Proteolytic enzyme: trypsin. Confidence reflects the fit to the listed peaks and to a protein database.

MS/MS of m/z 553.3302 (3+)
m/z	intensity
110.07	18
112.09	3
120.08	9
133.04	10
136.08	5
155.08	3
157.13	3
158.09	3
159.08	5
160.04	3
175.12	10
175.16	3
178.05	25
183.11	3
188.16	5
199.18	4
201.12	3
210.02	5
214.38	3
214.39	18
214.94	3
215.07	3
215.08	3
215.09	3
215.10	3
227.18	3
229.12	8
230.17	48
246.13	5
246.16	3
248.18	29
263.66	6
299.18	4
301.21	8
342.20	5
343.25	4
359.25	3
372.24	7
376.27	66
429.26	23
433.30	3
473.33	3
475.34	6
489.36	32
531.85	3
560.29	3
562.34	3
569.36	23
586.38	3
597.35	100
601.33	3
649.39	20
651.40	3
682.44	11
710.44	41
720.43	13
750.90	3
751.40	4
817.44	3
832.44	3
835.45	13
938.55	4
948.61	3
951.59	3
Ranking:
- (+229.16)-AAGPALLDAC(+57.02)LK(+229.16) | confident, 99%
Modified residues: a TMT 6/10/11-plex tag on the N-terminus, carbamidomethylation on C10 and a TMT 6/10/11-plex tag on K12
Molecular formula: C68[13C]8H130N16[15N]2O20S
Theoretical neutral mass: 1656.9639 Da
Precursor mass error: +3.0 ppm
Bonds covered: 10 of 11
Peak labels: 597.35: b5; 376.27: y1; 230.17: intact tag; 710.44: b6; 489.36: y2; 569.36: a5; 429.26: b3; 649.39: y3; 835.45: y5; 720.43: y4; 682.44: a6; 133.04: immonium C(cam); 301.21: b1; 229.12: int. LD; 372.24: b2; 342.20: int. LLD; 938.55: b8; 199.18: int. LL-CO; 201.12: int. LD-CO; 359.25: y1-NH3; 155.08: int. GP; 817.44: y5-H2O; 227.18: int. LL